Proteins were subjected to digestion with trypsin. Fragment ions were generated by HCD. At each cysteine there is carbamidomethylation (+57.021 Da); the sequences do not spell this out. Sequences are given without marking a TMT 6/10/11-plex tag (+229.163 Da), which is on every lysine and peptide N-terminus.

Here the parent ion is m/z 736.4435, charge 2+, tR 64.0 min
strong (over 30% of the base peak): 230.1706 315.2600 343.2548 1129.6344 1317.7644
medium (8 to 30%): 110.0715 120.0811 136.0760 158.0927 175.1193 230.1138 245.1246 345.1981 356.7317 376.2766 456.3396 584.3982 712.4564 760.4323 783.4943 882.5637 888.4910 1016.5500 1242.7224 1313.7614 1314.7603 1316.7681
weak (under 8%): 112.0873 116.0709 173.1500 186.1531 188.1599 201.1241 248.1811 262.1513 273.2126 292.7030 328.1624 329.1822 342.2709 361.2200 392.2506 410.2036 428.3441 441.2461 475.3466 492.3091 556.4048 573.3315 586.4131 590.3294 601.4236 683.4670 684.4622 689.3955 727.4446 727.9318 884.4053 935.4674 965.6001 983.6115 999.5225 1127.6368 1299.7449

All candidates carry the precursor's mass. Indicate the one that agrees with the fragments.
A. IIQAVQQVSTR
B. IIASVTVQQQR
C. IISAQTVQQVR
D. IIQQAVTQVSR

D
Per candidate, the matched b and y ions number 9 for A, 5 for B, 5 for C and 17 for D.

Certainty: confident, 99%
Annotation: imm R-NH3 (112.0873), y1-NH3 (158.0927), y1 (175.1193), internal-VT (201.1241), internal-TQ (230.1138), whole tag (230.1706), y2-NH3 (245.1246), y2 (262.1513), a1 (315.2600), internal-QQA (328.1624), internal-VTQ (329.1822), b1 (343.2548), y6²⁺ (345.1981), y3 (361.2200), a2 (428.3441), internal-IQQA (441.2461), b2 (456.3396), a3 (556.4048), b3 (584.3982), y5 (590.3294), a4 (684.4622), y6 (689.3955), b4 (712.4564), prec-H2O²⁺ (727.4446), prec-NH3²⁺ (727.9318), y7 (760.4323), b5 (783.4943), b6 (882.5637), y8 (888.4910), b7-H2O (965.6001), b7 (983.6115), y9-NH3 (999.5225), y9 (1016.5500), y10 (1129.6344)